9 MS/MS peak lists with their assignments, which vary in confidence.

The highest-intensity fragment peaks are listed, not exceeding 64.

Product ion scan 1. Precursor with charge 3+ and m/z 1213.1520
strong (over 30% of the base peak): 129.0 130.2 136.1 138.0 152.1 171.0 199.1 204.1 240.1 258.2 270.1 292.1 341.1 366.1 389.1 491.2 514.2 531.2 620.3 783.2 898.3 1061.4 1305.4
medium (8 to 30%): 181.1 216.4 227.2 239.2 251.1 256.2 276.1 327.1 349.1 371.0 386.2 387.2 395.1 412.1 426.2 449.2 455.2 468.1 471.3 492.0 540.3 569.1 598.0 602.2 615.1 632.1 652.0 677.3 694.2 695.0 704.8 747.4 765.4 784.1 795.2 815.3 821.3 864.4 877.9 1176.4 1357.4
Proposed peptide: no confident match

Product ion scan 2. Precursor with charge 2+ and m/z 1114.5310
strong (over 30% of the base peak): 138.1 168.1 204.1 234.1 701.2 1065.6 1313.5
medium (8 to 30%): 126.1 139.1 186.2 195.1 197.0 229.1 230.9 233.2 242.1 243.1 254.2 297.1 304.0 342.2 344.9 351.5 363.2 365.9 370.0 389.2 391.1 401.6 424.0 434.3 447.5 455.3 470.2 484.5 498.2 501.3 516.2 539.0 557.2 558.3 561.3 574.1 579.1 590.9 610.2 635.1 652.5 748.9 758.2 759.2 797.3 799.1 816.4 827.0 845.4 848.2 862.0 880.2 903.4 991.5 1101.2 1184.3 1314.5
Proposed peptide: none found

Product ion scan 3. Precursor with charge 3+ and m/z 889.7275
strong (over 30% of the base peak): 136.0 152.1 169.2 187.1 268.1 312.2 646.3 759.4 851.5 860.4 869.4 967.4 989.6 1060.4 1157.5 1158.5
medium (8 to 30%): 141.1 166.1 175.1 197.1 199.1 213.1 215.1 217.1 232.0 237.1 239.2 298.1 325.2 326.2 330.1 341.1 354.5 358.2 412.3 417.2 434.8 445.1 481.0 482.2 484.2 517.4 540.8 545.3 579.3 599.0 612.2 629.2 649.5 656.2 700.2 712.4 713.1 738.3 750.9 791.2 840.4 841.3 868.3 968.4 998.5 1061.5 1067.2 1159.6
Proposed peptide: no confident match

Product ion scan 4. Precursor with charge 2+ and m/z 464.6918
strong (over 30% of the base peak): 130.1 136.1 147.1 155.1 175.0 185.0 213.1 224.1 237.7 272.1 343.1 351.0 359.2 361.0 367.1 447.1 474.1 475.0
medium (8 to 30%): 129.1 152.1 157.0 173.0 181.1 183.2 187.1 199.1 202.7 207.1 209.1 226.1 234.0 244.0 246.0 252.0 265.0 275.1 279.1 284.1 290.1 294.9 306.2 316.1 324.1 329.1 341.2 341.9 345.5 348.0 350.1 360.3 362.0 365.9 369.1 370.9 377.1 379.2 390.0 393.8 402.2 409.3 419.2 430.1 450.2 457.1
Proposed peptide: SS(ph)SLPSDR
Match confidence: weak, 60%
Close rivals: S(ph)SSLPSDR (very weak, 30%); SSS(ph)LPSDR (very weak, 5%)
Same sequence; the site is what is uncertain.
Explained peaks for the leading candidate: y1+ (175.0), y2+ (290.1), y3+ (377.1), y4+ (474.1), y4++ (237.7), b3-H3PO4+ (244.0), b3-H2O+ (324.1), b2-H3PO4+ or y1-H2O+ (157.0), y4+ 13C (475.0)

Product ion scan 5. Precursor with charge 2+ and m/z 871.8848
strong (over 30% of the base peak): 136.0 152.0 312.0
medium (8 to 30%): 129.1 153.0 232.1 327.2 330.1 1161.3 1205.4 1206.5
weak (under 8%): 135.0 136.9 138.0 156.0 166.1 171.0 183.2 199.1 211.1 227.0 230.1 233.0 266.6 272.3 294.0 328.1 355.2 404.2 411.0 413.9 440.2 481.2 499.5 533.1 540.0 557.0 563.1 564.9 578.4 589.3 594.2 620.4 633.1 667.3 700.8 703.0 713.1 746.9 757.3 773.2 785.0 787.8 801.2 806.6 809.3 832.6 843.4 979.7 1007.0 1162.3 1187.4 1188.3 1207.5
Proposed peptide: LPTKPETS(ph)FEEGDGR
Match confidence: moderate, 70%
Close rivals: LPTKPET(ph)SFEEGDGR (very weak, 30%)
Same sequence; the site is what is uncertain.
Explained peaks for the leading candidate: y2+ (232.1), y4+ (404.2), y5+ (533.1), y7+ (809.3), b2+ (211.1), b3+ (312.0), b4+ (440.2), y3-NH3+ (330.1), y11-H3PO4+ (1205.4), a2+ (183.2)

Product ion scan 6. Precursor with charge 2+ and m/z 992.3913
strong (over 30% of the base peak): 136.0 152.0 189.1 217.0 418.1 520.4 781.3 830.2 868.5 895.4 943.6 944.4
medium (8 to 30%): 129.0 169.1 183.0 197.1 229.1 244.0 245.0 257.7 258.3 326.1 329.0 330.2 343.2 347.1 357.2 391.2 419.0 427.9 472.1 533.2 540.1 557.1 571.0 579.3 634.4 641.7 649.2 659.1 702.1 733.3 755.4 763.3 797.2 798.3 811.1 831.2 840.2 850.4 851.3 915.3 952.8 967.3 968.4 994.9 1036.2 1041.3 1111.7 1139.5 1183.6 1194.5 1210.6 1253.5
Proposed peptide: not identified

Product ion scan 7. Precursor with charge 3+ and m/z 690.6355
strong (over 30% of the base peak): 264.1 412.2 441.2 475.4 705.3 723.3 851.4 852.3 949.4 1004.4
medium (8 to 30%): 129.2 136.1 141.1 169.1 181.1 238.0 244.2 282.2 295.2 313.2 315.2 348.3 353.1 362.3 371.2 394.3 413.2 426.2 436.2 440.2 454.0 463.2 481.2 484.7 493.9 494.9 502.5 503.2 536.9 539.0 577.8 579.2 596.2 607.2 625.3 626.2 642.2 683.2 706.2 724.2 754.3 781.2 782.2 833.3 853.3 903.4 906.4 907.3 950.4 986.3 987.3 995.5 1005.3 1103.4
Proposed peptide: RSS(ph)QPSPTTVPASDS(ph)PPAK
Match confidence: moderate, 75%
Close rivals: RS(ph)SQPSPTTVPASDS(ph)PPAK (very weak, 20%)
Same sequence; the site is what is uncertain.
Explained peaks for the leading candidate: y3+ (315.2), y4+ (412.2), y5+ (579.2), y7+ (781.2), y8+ (852.3), y9+ (949.4), y9++ (475.4), b2+ (244.2), b6+ (723.3), y5-H3PO4+ (481.2), y7-H3PO4+ (683.2), y8-H3PO4+ (754.3), y9-H3PO4+ (851.4), y9-H3PO4++ (426.2), b4-H3PO4+ (441.2), b6-H2O+ (705.3), b8-H2O+ (903.4), b9-H2O+ (1004.4), b10-H2O+ (1103.4), a1+ or y1-H2O+ (129.2), b6-H3PO4++ or b3-H3PO4+ (313.2), y6-H3PO4+ or b12-H3PO4++ (596.2), b6-H3PO4+ or y13-H3PO4++ (625.3), y4+ 13C (413.2), b6-H2O+ 13C (706.2), b6+ 13C (724.2), y8+ 13C (853.3), y9+ 13C (950.4), b9-H2O+ 13C (1005.3)

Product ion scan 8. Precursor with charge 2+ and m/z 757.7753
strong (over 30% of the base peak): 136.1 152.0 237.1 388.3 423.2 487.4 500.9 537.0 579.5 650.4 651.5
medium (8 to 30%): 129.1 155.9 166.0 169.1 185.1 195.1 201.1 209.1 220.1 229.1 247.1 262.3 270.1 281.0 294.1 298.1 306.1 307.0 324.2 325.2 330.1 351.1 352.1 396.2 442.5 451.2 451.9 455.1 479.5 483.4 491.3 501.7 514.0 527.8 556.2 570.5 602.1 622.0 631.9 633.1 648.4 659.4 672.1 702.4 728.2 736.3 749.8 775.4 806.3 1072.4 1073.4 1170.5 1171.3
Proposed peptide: no peptide assigned

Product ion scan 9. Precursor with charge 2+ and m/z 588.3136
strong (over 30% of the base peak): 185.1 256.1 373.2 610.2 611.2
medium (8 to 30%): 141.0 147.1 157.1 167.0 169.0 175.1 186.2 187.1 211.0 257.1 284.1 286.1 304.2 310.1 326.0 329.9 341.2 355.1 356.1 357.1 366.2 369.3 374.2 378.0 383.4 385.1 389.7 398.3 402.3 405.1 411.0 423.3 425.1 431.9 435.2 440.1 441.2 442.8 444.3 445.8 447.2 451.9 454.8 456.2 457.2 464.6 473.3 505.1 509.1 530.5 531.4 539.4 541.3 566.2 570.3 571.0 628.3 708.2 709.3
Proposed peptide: ALALVPGT(ph)PTR
Match confidence: very strong, 98%
Monoisotopic mass: 1174.6111 Da
Explained peaks: y1+ (175.1), y3+ (373.2), y5+ (611.2), y6+ (708.2), b2+ (185.1), b3+ (256.1), b4+ (369.3), y4-H3PO4+ (456.2), y6-H3PO4+ (610.2), b2-H2O+ (167.0), a4+ (341.2), a2+ or y1-H2O+ (157.1), precursor-H3PO4++ (539.4), y3+ 13C (374.2)

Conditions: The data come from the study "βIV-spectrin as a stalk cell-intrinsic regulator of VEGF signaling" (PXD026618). Source species: Mus musculus. The experiment used Orbitrap Fusion Lumos as its mass spectrometer. Fragments were measured at unit resolution, so match them within 0.5 m/z.